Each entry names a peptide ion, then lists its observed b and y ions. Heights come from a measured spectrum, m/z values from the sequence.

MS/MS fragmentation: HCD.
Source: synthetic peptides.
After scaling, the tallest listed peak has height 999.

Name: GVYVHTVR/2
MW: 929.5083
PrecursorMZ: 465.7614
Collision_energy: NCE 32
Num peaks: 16
157.097 100 b2
175.119 120 y1
256.651 450 y4^2
274.187 50 y2
306.185 150 y5^2
320.160 300 b3
375.235 310 y3
378.706 40 b7^2
387.716 300 y6^2
419.229 20 b4
437.251 30 y7^2
512.294 999 y4
556.288 20 b5
611.362 559 y5
756.404 20 b7
774.426 669 y6

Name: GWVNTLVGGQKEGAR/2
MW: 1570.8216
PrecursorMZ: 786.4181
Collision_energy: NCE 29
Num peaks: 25
175.119 60 y1
244.108 500 b2
303.178 120 y3
343.176 120 b3
432.220 60 y4
451.246 40 y9^2
457.219 40 b4
507.788 30 y10^2
558.267 80 b5
560.315 50 y5
615.333 320 y12^2
664.868 380 y13^2
671.351 90 b6
688.374 30 y6
745.395 160 y7
757.907 30 y14^2
770.420 50 b7
802.417 999 y8
884.462 30 b9
901.485 749 y9
1014.569 340 y10
1115.617 180 y11
1229.660 310 y12
1269.659 30 b12
1328.728 60 y13

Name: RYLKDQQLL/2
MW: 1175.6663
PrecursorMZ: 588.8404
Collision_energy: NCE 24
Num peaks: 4
433.256 222 b3
466.751 222 b7^2
523.293 999 b8^2
676.378 222 b5

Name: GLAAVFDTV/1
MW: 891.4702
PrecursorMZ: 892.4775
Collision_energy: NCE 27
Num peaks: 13
171.113 50 b2
219.134 100 y2
242.150 320 b3
313.187 999 b4
334.161 60 y3
412.255 899 b5
481.229 140 y4
559.324 330 b6
580.298 140 y5
651.335 60 y6
674.351 170 b7
722.372 40 y7
775.398 250 b8

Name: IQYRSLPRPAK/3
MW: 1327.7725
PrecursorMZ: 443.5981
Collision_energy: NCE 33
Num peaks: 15
147.113 50 y1
242.150 30 b2
284.682 10 y5^2
315.203 50 y3
462.791 20 y8^2
507.796 30 b8^2
544.322 669 y9^2
556.322 10 b9^2
568.357 220 y5
591.841 80 b10^2
608.352 999 y10^2
648.346 60 b5
681.441 20 y6
761.430 20 b6
768.473 50 y7